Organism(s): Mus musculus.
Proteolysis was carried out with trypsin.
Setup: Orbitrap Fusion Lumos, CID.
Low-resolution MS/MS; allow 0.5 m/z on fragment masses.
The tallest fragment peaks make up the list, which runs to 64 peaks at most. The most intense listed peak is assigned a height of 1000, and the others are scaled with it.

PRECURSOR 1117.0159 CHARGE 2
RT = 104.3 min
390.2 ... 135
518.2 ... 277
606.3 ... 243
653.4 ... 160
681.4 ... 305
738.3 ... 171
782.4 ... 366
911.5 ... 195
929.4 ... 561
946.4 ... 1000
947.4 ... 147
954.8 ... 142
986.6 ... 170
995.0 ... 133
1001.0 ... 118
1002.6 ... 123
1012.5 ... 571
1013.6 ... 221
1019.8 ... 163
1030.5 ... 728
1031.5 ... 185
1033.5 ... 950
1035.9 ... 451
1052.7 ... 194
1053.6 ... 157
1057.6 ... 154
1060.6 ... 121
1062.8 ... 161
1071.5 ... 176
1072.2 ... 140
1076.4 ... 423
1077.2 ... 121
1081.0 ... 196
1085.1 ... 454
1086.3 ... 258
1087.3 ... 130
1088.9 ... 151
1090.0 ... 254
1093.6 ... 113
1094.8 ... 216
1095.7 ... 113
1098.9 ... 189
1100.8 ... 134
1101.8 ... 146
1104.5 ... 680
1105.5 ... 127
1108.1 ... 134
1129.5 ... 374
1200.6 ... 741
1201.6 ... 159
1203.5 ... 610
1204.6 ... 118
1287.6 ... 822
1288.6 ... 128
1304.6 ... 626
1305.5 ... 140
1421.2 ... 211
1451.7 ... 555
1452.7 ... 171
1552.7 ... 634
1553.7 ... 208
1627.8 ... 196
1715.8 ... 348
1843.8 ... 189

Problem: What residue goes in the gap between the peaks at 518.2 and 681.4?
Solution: Taking the difference yields 163.2, in agreement with tyrosine (Y), residue mass 163.1.

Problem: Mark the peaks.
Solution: y5 = 606.3, y8 = 946.4, y9 = 1033.5, y10 = 1104.5, y11 = 1203.5, y12 = 1304.6, y13 = 1451.7, y14 = 1552.7, y15 = 1715.8, y16 = 1843.8, b1 = 390.2, b2 = 518.2, b3 = 681.4, b4 = 782.4, b5 = 929.4, b6 = 1030.5, b7 = 1129.5, b8 = 1200.6, b9 = 1287.6, b12 = 1627.8, b5-H2O = 911.5, b6-H2O = 1012.5, a3 = 653.4, a6 = 1002.6, p-H2O++ = 1108.1, y8 M+1 = 947.4, b6-H2O M+1 = 1013.6, b6 M+1 = 1031.5, y10 M+1 = 1105.5, b8 M+1 = 1201.6, y11 M+1 = 1204.6, b9 M+1 = 1288.6, y12 M+1 = 1305.5, y13 M+1 = 1452.7, y14 M+1 = 1553.7

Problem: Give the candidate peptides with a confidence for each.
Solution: [TMT6plex]-C[Carbamidomethyl]QYTFTVASPNESSC[Carbamidomethyl]PR, probability 99%

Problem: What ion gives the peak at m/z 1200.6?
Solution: The m/z 1200.6 peak is b8, meaning the first 8 residues (CQYTFTVA), charge 1+.

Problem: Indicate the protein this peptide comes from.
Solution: Myocilin (Myoc, O70624), residues 33 to 49 (shared; other genes: 1).

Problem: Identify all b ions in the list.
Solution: b1, b2, b3, b4, b5, b6, b7, b8, b9 and b12.